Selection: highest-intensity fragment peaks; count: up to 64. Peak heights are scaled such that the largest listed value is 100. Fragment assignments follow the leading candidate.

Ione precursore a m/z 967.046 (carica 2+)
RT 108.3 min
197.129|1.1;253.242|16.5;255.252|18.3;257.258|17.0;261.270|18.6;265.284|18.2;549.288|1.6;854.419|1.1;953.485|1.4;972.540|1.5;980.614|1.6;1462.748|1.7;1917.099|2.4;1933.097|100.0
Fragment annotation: b4 = 854.419 | b5 = 953.485 | y6 = 980.614 | precursor = 1933.097
Likeliest peptide: [TMTpro]-YQEEVPVYVAK[TMTpro] - weak

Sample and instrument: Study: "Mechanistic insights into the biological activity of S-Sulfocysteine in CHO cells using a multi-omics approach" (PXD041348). Sample: Cricetulus griseus. Cell pellets lysed in RIPA, reduced/alkylated, on-bead trypsin digestion (KingFisher), TMTpro 16plex labeling, mixed, high-pH reversed-phase fractionation; nanoLC on Aurora C18 column with timsTOF Pro in DDA-PASEF positive mode. Recorded for this sample: run type: fraction series; strain: CHO-K1 GS; material: cells; extract: tryptic peptides, high pH reversed-phase fraction; fraction: fraction 2. Peptides were produced with trypsin as the protease. Instrument = timsTOF Pro.